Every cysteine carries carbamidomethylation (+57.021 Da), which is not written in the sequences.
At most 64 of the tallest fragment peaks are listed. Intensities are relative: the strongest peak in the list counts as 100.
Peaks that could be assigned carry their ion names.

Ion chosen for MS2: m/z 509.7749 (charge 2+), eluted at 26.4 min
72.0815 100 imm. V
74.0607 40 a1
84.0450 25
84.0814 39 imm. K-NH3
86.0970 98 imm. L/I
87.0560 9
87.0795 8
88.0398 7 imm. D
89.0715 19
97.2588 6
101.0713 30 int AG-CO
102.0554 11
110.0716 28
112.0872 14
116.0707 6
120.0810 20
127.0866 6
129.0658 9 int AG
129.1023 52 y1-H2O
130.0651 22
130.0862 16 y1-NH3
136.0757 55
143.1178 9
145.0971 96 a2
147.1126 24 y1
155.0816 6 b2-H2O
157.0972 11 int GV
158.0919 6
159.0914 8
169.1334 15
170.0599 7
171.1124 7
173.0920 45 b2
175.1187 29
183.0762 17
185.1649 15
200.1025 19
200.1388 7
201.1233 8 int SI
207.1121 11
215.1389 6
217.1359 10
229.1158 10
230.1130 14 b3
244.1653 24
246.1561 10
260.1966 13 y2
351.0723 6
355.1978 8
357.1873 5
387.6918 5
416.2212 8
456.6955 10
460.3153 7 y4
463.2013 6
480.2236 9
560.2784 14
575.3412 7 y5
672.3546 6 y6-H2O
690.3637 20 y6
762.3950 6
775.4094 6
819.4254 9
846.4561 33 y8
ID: TAGVDDSILK
Reliability: 0.99
Modifications: none; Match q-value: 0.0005; Order not shown by the fragments: T1-A2, S7-I8

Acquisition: Protein digestion was performed with trypsin. Ions fragmented via HCD.